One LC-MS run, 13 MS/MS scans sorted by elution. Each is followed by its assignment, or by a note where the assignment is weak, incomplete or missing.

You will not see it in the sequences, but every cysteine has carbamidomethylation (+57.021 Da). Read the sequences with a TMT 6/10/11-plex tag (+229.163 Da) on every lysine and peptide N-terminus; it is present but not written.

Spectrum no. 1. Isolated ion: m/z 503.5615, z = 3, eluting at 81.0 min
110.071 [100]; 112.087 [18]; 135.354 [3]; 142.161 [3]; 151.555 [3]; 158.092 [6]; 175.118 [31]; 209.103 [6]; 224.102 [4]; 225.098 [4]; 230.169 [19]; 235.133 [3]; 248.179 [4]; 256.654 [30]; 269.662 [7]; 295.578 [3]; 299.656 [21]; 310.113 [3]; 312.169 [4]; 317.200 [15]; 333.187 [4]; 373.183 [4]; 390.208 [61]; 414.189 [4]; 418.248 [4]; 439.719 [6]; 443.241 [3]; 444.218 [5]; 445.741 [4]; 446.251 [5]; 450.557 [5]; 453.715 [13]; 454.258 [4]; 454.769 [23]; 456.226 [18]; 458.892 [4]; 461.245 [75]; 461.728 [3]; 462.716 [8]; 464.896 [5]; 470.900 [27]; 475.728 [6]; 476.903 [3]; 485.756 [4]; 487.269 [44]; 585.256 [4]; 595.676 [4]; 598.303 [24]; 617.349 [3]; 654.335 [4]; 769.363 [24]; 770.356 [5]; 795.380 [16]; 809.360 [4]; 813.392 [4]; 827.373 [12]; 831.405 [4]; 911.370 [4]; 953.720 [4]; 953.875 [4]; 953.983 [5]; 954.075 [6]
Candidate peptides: {"STS[Phospho]PGGDHAGASR": "98%"}
Share of listed intensity explained: 69% | Bonds covered: 10 of 12 | Organism: Chlamydomonas reinhardtii | Precursor neutral mass: 1507.663 Da
Identified fragments: 110.07 -> imm. H, 112.09 -> imm. R-NH3, 158.09 -> y1-NH3, 175.12 -> y1, 209.10 -> internal HA, 230.17 -> cleaved tag, 299.66 -> y6++, 310.11 -> internal GDH, 317.20 -> b1, 333.19 -> y3, 373.18 -> y4-NH3, 390.21 -> y4, 414.19 -> y9++, 418.25 -> b2, 444.22 -> y5-NH3, 453.72 -> y10-H2O++, 461.25 -> y5, 462.72 -> y10++, 470.90 -> prec-H3PO4+++, 475.73 -> b8-H3PO4++, 487.27 -> b3-H3PO4, 598.30 -> y6, 770.36 -> y8, 809.36 -> y9-H2O, 813.39 -> b7-H3PO4, 827.37 -> y9, 911.37 -> b7

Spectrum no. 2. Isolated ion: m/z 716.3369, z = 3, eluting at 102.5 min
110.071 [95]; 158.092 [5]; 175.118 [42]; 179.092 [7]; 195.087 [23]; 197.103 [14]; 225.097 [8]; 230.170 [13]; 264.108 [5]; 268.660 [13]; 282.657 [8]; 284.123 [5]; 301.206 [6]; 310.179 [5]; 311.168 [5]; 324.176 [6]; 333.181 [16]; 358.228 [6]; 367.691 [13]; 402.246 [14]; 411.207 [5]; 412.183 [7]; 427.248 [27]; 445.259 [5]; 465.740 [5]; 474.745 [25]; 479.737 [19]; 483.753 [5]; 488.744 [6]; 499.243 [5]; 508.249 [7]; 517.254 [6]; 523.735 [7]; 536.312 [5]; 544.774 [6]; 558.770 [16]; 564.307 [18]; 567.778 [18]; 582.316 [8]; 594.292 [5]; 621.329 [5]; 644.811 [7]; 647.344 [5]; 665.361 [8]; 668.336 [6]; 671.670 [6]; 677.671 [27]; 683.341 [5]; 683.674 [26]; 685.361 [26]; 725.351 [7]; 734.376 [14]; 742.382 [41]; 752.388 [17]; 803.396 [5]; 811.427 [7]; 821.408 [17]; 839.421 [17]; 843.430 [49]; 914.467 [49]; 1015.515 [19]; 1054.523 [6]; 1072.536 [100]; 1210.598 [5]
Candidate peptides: {"AGSHT[Phospho]SSHGTATGPGEQVR picked at isotope +1": "75%", "AGS[Phospho]HTSSHGTATGPGEQVR picked at isotope +1": "15%", "AGSHTS[Phospho]SHGTATGPGEQVR picked at isotope +1": "5%"}
Organism: Chlamydomonas reinhardtii | Precursor neutral mass: 2145.989 Da (M+1 peak)
Identified fragments, assuming the first: 110.07 -> imm. H, 158.09 -> y1-NH3, 175.12 -> y1, 195.09 -> internal HG, 197.10 -> internal SH-CO, 225.10 -> internal SH, 230.17 -> cleaved tag, 282.66 -> b4-H2O++, 284.12 -> internal PGE, 301.21 -> b1, 333.18 -> b5-H3PO4++, 358.23 -> b2, 402.25 -> y3, 412.18 -> internal PGEQ, 427.25 -> b3-H2O, 445.26 -> b3, 488.74 -> b8-H3PO4++, 517.25 -> b9-H3PO4++, 564.31 -> b4-H2O, 567.78 -> b10-H3PO4++, 582.32 -> b4, 665.36 -> b5-H3PO4, 668.34 -> y6-NH3, 683.34 -> prec-H3PO4+++, 683.67 -> prec-H3PO4+++ isotope, 685.36 -> y6, 725.35 -> y7-NH3, 742.38 -> y7, 752.39 -> b6-H3PO4, 839.42 -> b7-H3PO4, 843.43 -> y8, 914.47 -> y9, 1015.52 -> y10, 1054.52 -> y11-H2O, 1072.54 -> y11

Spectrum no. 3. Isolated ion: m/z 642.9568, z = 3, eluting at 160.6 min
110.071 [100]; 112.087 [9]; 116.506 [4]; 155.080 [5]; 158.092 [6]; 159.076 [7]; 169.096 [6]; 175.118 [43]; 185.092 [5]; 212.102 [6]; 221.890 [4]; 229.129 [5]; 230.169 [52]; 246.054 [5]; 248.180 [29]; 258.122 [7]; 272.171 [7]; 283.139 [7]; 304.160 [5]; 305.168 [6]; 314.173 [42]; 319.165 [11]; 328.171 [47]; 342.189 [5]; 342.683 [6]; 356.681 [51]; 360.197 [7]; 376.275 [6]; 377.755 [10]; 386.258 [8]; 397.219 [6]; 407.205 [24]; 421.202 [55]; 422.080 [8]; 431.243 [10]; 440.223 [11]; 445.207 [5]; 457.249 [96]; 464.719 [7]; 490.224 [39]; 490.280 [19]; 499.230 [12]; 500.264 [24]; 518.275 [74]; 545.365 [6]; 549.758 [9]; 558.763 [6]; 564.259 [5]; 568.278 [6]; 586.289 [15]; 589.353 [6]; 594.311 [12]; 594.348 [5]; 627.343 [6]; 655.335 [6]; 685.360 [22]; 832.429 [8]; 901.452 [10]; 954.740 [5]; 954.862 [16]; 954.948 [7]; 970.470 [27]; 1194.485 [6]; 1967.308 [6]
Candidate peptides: {"NSSHGESS[Phospho]FVEPGGAR": "95%"}
Share of listed intensity explained: 68% | Bonds covered: 12 of 15 | Organism: Chlamydomonas reinhardtii | Precursor neutral mass: 1925.849 Da
Identified fragments: 110.07 -> imm. H, 112.09 -> imm. R-NH3, 155.08 -> internal PG, 158.09 -> y1-NH3, 175.12 -> y1, 212.10 -> internal PGG, 229.13 -> y5++, 230.17 -> cleaved tag, 283.14 -> internal PGGA, 319.17 -> b4-H2O++, 328.17 -> b4++, 342.19 -> y4-H2O, 356.68 -> b5++, 360.20 -> y4, 421.20 -> b6++, 431.24 -> b2, 440.22 -> y5-NH3, 457.25 -> y5, 464.72 -> b7++, 490.28 -> a3, 499.23 -> b8-H3PO4++, 500.26 -> b3-H2O, 518.28 -> b3, 568.28 -> y6-H2O, 586.29 -> y6, 627.34 -> a4, 655.34 -> b4, 685.36 -> y7, 832.43 -> y8, 901.45 -> y9-H3PO4

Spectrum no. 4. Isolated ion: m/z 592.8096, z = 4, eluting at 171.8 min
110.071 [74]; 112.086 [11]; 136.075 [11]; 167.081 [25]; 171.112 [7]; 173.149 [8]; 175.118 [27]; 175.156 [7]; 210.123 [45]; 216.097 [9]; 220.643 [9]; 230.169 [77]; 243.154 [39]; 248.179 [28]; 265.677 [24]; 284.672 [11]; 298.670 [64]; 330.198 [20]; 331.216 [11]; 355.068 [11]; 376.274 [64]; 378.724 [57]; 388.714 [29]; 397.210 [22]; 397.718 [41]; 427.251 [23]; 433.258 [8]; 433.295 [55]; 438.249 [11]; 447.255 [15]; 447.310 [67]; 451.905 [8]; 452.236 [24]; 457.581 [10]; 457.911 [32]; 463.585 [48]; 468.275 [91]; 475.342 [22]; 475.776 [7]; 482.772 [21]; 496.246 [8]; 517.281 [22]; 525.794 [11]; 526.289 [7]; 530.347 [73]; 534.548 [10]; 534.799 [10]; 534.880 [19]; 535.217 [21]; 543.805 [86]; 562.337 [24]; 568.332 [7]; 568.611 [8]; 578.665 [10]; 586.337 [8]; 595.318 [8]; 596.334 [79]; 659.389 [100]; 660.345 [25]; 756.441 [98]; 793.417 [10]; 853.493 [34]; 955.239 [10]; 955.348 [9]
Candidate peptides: {"THQPTVAS[Phospho]QASPPPPDAK picked at isotope +1": "55%", "THQPTVASQAS[Phospho]PPPPDAK picked at isotope +1": "40%", "THQPT[Phospho]VASQASPPPPDAK picked at isotope +1": "5%"}
Organism: Chlamydomonas reinhardtii | Precursor neutral mass: 2367.209 Da (M+1 peak)
Identified fragments, assuming the first: 110.07 -> imm. H, 171.11 -> internal VA, 230.17 -> cleaved tag, 298.67 -> b3++, 330.20 -> y4++, 331.22 -> b1, 376.27 -> y1, 378.72 -> y5++, 388.71 -> b5-H2O++, 397.72 -> b5++, 427.25 -> y6++, 438.25 -> b6-H2O++, 447.26 -> b6++, 447.31 -> y2, 468.28 -> b2, 475.78 -> y7++, 482.77 -> b7++, 517.28 -> b8-H3PO4++, 562.34 -> y3, 568.33 -> a3, 596.33 -> b3, 659.39 -> y4, 660.35 -> b11-H3PO4++, 756.44 -> y5, 853.49 -> y6

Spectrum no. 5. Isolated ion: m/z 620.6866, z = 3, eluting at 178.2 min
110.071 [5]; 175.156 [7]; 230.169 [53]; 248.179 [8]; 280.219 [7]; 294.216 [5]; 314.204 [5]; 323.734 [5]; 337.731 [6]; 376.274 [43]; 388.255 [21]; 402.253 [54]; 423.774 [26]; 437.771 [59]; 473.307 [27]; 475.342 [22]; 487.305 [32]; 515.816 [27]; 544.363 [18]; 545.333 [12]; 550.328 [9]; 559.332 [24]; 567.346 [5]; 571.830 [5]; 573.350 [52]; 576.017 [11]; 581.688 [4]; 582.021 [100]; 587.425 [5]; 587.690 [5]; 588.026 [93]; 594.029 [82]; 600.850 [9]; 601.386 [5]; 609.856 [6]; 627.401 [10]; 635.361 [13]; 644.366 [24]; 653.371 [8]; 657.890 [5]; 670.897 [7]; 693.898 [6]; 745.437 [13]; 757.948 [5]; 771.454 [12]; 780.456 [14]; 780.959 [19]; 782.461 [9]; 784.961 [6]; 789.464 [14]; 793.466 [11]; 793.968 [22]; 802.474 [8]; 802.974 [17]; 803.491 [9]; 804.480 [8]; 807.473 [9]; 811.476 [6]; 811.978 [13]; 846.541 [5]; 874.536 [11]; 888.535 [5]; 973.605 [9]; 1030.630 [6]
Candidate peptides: {"KSEAVGSTS[Phospho]VK": "90%", "KSEAVGST[Phospho]SVK": "5%"}
Share of listed intensity explained: 47% | Bonds covered: 10 of 10 | Organism: Chlamydomonas reinhardtii | Precursor neutral mass: 1859.038 Da | Cleavage: one end was not made by the enzyme
Identified fragments, assuming the first: 230.17 -> cleaved tag, 294.22 -> b1++, 337.73 -> b2++, 376.27 -> y1, 402.25 -> b3++, 437.77 -> b4++, 475.34 -> y2, 487.31 -> b5++, 515.82 -> b6++, 544.36 -> y3-H3PO4, 550.33 -> b7-H2O++, 559.33 -> b7++, 587.43 -> b1, 588.03 -> prec-H3PO4+++, 600.85 -> b8-H2O++, 609.86 -> b8++, 644.37 -> b9-H3PO4++, 693.90 -> b10-H3PO4++, 789.46 -> y6-H3PO4, 846.54 -> a4, 874.54 -> b4, 888.54 -> y7-H3PO4, 973.61 -> b5, 1030.63 -> b6

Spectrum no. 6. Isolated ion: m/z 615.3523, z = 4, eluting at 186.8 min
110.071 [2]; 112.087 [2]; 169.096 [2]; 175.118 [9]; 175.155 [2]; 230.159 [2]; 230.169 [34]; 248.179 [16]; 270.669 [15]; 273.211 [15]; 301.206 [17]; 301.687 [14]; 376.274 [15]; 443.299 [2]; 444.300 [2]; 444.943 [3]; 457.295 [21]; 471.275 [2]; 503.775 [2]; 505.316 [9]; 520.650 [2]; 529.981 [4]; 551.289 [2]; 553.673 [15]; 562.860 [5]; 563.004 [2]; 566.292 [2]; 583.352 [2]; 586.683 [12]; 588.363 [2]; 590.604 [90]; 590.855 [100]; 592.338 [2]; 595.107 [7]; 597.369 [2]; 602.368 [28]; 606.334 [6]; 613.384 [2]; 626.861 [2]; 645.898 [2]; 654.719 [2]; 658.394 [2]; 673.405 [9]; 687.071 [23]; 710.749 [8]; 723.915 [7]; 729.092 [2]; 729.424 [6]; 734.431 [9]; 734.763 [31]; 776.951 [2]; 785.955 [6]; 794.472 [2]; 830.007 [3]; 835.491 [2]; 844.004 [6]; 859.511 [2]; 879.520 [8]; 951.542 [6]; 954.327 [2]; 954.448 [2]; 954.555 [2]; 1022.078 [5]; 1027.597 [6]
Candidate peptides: {"APASKPPS[Phospho]RPASVAPEK picked at isotope +1": "95%"}
Share of listed intensity explained: 62% | Bonds covered: 8 of 16 | Organism: Chlamydomonas reinhardtii | Precursor neutral mass: 2457.380 Da (M+1 peak)
Identified fragments: 112.09 -> imm. R-NH3, 169.10 -> internal PA, 230.17 -> cleaved tag, 273.21 -> a1, 301.21 -> b1, 301.69 -> y3++, 376.27 -> y1, 457.30 -> b5++, 505.32 -> y2, 590.60 -> prec-H3PO4++++, 590.86 -> prec-H3PO4++++ isotope, 602.37 -> y3, 613.38 -> internal PASK, 626.86 -> y10-H3PO4++, 673.41 -> y4, 723.92 -> y12-H3PO4++, 794.47 -> b12-H3PO4++, 844.00 -> b13-H3PO4++, 859.51 -> y6, 879.52 -> b14-H3PO4++, 1027.60 -> y8

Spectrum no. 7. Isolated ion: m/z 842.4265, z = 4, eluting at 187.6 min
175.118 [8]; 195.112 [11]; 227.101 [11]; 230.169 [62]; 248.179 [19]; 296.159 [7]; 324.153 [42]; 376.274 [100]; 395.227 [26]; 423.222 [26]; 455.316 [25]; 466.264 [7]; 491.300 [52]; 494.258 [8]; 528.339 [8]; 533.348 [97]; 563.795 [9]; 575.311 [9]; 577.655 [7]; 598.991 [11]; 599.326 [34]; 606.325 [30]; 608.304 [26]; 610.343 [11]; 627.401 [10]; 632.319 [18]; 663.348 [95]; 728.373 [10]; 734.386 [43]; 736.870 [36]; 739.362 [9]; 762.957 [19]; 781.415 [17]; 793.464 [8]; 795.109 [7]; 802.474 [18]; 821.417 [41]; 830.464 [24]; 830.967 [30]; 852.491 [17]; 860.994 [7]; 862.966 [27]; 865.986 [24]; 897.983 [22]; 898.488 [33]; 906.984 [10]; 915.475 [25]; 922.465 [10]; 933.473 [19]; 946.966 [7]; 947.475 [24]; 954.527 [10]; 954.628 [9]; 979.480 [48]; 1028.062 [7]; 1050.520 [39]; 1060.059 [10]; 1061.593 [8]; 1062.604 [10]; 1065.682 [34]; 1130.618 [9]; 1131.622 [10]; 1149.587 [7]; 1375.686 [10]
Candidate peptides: {"AARPKT[Phospho]PQGDM[Oxidation]NAPPEVAGTSAGDDK picked at isotope +2": "60%", "AARPKT[Phospho]PQ[Deamidated]GDM[Oxidation]NAPPEVAGTSAGDDK picked at isotope +1": "25%", "AARPKT[Phospho]PQGDM[Oxidation]N[Deamidated]APPEVAGTSAGDDK picked at isotope +1": "15%"}
Organism: Chlamydomonas reinhardtii | Precursor neutral mass: 3365.677 Da (M+2 peak)
Identified fragments, assuming the first: 195.11 -> internal PP, 227.10 -> internal PE, 230.17 -> cleaved tag, 324.15 -> internal PPE, 376.27 -> y1, 423.22 -> internal PPEV, 455.32 -> internal PK, 491.30 -> y2, 494.26 -> internal PPEVA, 528.34 -> b3, 533.35 -> b6-H3PO4++, 606.33 -> y3, 663.35 -> y4, 734.39 -> y5, 736.87 -> y13++, 739.36 -> b16+++, 821.42 -> y6, 897.98 -> b13-H3PO4++, 898.49 -> b13-H3PO4++ isotope, 922.47 -> y7, 946.97 -> b13++, 947.48 -> b13++ isotope, 979.48 -> y8, 1050.52 -> y9, 1065.68 -> b6-H3PO4, 1149.59 -> y10, 1375.69 -> y12

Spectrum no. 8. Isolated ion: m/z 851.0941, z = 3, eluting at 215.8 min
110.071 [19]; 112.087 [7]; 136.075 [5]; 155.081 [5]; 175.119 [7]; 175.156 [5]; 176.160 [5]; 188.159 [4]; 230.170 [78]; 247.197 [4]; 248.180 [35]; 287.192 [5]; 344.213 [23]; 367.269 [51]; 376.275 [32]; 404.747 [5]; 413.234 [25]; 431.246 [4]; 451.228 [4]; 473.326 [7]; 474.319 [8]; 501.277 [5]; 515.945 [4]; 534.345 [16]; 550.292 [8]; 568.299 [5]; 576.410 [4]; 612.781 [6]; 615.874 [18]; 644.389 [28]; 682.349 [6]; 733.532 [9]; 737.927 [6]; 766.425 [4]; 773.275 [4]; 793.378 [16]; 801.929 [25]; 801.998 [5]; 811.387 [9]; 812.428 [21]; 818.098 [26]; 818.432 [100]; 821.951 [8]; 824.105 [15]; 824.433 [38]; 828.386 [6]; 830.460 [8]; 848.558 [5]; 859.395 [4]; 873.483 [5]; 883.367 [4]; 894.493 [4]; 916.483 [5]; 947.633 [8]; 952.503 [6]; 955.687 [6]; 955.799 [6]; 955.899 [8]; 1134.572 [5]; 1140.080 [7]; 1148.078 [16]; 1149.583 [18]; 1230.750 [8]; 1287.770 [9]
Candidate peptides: {"NS[Phospho]HAGDEGWGPGEVDKK picked at isotope +1": "99%"}
Share of listed intensity explained: 57% | Bonds covered: 9 of 16 | Organism: Chlamydomonas reinhardtii | Precursor neutral mass: 2550.260 Da (M+1 peak)
Identified fragments: 110.07 -> imm. H, 230.17 -> cleaved tag, 344.21 -> b1, 367.27 -> y2++, 376.28 -> y1, 413.23 -> b2-H3PO4, 474.32 -> y4++, 550.29 -> b3-H3PO4, 615.87 -> y7++, 644.39 -> y8++, 733.53 -> y2, 793.38 -> b6-H3PO4, 818.10 -> prec-H3PO4+++, 818.43 -> prec-H3PO4+++ isotope, 821.95 -> y11-NH3++, 830.46 -> y11++, 848.56 -> y3, 916.48 -> y13++, 947.63 -> y4, 1230.75 -> y7, 1287.77 -> y8

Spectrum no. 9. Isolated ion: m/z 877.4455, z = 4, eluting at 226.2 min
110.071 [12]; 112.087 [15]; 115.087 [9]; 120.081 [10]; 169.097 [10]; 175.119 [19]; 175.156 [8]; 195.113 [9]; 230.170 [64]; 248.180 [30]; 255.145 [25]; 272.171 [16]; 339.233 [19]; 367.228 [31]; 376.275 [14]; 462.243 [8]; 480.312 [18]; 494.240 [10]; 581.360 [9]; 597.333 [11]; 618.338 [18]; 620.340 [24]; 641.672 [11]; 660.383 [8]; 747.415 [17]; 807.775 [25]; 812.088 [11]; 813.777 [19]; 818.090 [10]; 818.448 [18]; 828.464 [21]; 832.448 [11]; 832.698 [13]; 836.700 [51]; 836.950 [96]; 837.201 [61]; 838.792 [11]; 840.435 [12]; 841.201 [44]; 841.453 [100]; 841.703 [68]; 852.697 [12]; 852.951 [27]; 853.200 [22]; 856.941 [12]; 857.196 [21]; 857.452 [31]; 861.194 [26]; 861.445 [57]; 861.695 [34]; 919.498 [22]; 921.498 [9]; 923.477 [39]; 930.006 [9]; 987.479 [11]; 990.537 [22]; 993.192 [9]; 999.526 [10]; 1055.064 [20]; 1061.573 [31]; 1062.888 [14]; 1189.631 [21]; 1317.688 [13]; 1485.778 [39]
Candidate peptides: {"HLTGSM[Oxidation]DVGRPSTLRS[Phospho]PAQQAATASFAGLPR picked at isotope +1": "55%", "HLTGSM[Oxidation]DVGRPST[Phospho]LRSPAQQAATASFAGLPR picked at isotope +1": "20%", "HLTGSM[Oxidation]DVGRPS[Phospho]TLRSPAQQAATASFAGLPR picked at isotope +1": "20%"}
Organism: Chlamydomonas reinhardtii | Precursor neutral mass: 3505.753 Da (M+1 peak)
Identified fragments, assuming the first: 110.07 -> imm. H, 112.09 -> imm. R-NH3, 120.08 -> imm. F, 175.12 -> y1, 230.17 -> cleaved tag, 255.15 -> y2-NH3, 272.17 -> y2, 339.23 -> a1, 367.23 -> b1, 480.31 -> b2, 494.24 -> b7++, 581.36 -> b3, 660.38 -> y6, 747.42 -> y7, 818.45 -> y8, 840.44 -> y24+++, 852.70 -> prec-H3PO4++++, 852.95 -> prec-H3PO4++++ isotope, 853.20 -> prec-H3PO4++++ 2nd isotope, 861.19 -> prec-CH4SO++++, 861.45 -> prec-CH4SO++++ isotope, 861.70 -> prec-CH4SO++++ 2nd isotope, 919.50 -> y9, 923.48 -> b7-CH4SO, 987.48 -> b7, 990.54 -> y10, 1055.06 -> y21-H3PO4++, 1061.57 -> y11, 1189.63 -> y12, 1317.69 -> y13, 1485.78 -> y15

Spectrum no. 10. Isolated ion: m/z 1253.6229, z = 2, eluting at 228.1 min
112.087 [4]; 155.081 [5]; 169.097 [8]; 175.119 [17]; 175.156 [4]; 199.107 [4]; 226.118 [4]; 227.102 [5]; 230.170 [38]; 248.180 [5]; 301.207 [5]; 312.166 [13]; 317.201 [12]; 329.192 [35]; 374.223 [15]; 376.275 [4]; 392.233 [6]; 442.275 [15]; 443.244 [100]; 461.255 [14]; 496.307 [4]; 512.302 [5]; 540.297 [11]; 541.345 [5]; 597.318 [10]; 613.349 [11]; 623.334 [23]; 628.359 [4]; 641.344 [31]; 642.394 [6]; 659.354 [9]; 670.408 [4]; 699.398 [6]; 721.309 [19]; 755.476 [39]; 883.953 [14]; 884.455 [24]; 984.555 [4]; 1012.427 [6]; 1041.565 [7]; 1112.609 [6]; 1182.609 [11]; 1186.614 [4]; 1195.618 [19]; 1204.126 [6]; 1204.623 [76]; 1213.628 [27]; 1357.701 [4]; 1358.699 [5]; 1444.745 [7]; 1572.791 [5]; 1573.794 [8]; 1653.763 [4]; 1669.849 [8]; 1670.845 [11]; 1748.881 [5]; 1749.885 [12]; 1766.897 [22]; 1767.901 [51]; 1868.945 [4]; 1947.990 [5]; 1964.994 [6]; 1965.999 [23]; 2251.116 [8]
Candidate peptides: {"SGS[Phospho]PTPPGASSSAAGGGDITVLPGR picked at isotope +1": "75%", "SGSPT[Phospho]PPGASSSAAGGGDITVLPGR picked at isotope +1": "15%"}
Precursor neutral mass: 2505.231 Da (M+1 peak)
Identified fragments, assuming the first: 112.09 -> imm. R-NH3, 155.08 -> internal PG, 175.12 -> y1, 199.11 -> internal PT, 226.12 -> internal PGA, 230.17 -> cleaved tag, 312.17 -> y3-NH3, 317.20 -> b1, 329.19 -> y3, 374.22 -> b2, 442.28 -> y4, 443.24 -> b3-H3PO4, 540.30 -> b4-H3PO4, 541.35 -> y5, 641.34 -> b5-H3PO4, 642.39 -> y6, 721.31 -> b5-H2O, 755.48 -> y7, 883.95 -> y20++, 884.46 -> y20++ isotope, 984.56 -> y10, 1041.57 -> y11, 1112.61 -> y12, 1204.13 -> prec-H3PO4++, 1204.62 -> prec-H3PO4++ isotope, 1357.70 -> y15, 1358.70 -> y15 isotope, 1444.75 -> y16, 1572.79 -> y18, 1573.79 -> y18 isotope, 1669.85 -> y19, 1670.85 -> y19 isotope, 1748.88 -> y20-H2O, 1749.89 -> y20-NH3, 1766.90 -> y20, 1767.90 -> y20 isotope, 1947.99 -> y22-NH3, 1964.99 -> y22, 1966.00 -> y22 isotope

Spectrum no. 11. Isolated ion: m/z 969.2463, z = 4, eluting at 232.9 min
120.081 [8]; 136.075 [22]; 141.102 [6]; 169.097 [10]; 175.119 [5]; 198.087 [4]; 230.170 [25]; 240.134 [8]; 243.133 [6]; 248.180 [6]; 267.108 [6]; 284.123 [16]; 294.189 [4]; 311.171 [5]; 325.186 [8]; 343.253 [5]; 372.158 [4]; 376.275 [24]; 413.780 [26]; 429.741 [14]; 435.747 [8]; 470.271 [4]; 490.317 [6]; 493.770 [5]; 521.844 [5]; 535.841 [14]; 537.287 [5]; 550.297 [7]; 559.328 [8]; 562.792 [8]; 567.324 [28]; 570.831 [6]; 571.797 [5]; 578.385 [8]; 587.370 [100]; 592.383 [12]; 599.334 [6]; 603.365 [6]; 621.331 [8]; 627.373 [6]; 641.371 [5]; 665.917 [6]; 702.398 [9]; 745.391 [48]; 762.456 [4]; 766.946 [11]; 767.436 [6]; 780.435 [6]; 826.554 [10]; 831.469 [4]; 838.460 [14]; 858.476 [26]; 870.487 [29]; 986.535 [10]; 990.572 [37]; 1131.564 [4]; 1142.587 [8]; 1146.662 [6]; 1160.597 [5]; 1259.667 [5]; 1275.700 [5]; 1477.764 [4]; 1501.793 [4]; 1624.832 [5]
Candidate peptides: no confident match
Precursor neutral mass: 3872.956 Da

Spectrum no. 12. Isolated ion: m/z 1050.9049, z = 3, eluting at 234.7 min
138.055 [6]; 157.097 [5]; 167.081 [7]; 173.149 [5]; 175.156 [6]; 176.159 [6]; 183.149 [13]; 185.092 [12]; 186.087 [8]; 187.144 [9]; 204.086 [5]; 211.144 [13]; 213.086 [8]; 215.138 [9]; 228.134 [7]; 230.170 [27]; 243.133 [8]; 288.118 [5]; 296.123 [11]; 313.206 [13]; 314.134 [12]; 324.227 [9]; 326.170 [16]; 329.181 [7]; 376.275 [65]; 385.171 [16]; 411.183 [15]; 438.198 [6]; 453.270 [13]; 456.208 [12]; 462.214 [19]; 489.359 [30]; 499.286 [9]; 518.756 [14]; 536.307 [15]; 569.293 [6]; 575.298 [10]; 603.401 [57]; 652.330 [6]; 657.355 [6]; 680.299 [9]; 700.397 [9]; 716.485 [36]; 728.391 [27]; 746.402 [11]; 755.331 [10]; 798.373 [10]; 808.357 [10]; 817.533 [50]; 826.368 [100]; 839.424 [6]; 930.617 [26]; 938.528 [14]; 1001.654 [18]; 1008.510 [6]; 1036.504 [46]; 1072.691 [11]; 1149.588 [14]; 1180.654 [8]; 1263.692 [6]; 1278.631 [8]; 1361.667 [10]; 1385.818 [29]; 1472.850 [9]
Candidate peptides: {"T[Phospho]WTGAPLLETINASPSEAALTLNIK picked at isotope +1": "98%"}
Share of listed intensity explained: 84% | Bonds covered: 16 of 24 | Precursor neutral mass: 3149.693 Da (M+1 peak)
Identified fragments: 157.10 -> internal SP-CO, 167.08 -> internal SP-H2O, 183.15 -> internal PL-CO, 185.09 -> internal SP, 186.09 -> internal NA, 187.14 -> internal TI-CO, 211.14 -> internal PL, 215.14 -> internal TI, 228.13 -> internal IN, 230.17 -> cleaved tag, 243.13 -> internal LE, 288.12 -> internal SEA, 296.12 -> internal PSE-H2O, 314.13 -> internal PSE, 324.23 -> internal PLL, 329.18 -> internal TIN, 376.28 -> y1, 385.17 -> internal PSEA, 411.18 -> b1, 453.27 -> internal PLLE, 456.21 -> internal PSEAA, 489.36 -> y2, 499.29 -> b2-H3PO4, 569.29 -> internal PSEAAL, 603.40 -> y3, 657.36 -> b4-H3PO4, 680.30 -> b3-H2O, 716.49 -> y4, 728.39 -> b5-H3PO4, 755.33 -> b4, 798.37 -> a5, 808.36 -> b5-H2O, 817.53 -> y5, 826.37 -> b5, 930.62 -> y6, 938.53 -> b7-H3PO4, 1001.65 -> y7, 1008.51 -> a7, 1036.50 -> b7, 1072.69 -> y8, 1149.59 -> b8, 1180.65 -> b9-H3PO4, 1278.63 -> b9, 1361.67 -> b10-H2O, 1385.82 -> y11, 1472.85 -> y12

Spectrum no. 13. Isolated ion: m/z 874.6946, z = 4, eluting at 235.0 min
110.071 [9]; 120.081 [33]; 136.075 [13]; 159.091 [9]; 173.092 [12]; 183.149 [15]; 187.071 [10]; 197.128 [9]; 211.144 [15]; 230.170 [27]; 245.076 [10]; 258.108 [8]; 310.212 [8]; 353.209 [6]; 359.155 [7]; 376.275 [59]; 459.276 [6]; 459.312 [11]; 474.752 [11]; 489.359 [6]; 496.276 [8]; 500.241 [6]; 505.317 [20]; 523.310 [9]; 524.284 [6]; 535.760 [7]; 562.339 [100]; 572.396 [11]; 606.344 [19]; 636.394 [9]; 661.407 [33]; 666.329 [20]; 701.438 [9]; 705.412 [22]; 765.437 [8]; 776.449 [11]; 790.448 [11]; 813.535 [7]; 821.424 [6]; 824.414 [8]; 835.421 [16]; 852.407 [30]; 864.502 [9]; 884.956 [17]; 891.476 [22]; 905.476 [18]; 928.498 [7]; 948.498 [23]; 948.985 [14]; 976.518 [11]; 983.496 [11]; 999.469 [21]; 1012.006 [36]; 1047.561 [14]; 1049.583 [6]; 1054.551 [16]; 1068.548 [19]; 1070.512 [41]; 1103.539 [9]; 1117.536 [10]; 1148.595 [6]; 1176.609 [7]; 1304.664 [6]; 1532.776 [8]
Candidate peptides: {"AASFVADGVEGAIDHVQS[Phospho]GIITAADEVGEK picked at isotope +1": "99%"}
Share of listed intensity explained: 65% | Bonds covered: 23 of 29 | Organism: Chlamydomonas reinhardtii | Precursor neutral mass: 3494.749 Da (M+1 peak)
Identified fragments: 110.07 -> imm. H, 120.08 -> imm. F, 173.09 -> internal TA, 187.07 -> internal AD, 230.17 -> cleaved tag, 245.08 -> internal DE, 258.11 -> internal EGA, 359.16 -> internal TAAD, 376.28 -> y1, 459.28 -> b3, 505.32 -> y2, 524.28 -> y8++, 562.34 -> y3, 606.34 -> b4, 661.41 -> y4, 705.41 -> b5, 776.45 -> b6, 790.45 -> y5, 835.42 -> b15++, 884.96 -> b16++, 891.48 -> b7, 905.48 -> y6, 948.50 -> b8, 948.99 -> b17++, 976.52 -> y7, 983.50 -> b18-H3PO4++, 1012.01 -> b19-H3PO4++, 1047.56 -> b9, 1068.55 -> b20-H3PO4++, 1117.54 -> b20++, 1148.60 -> y9, 1176.61 -> b10, 1304.66 -> b12, 1532.78 -> b14

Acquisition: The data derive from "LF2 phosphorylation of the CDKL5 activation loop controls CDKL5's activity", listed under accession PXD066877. Origin (species): Chlamydomonas reinhardtii. Experimental condition: method: TMT 6-plex, Q Exactive Plus. Protein digestion was performed with trypsin. Fragmentation type: HCD.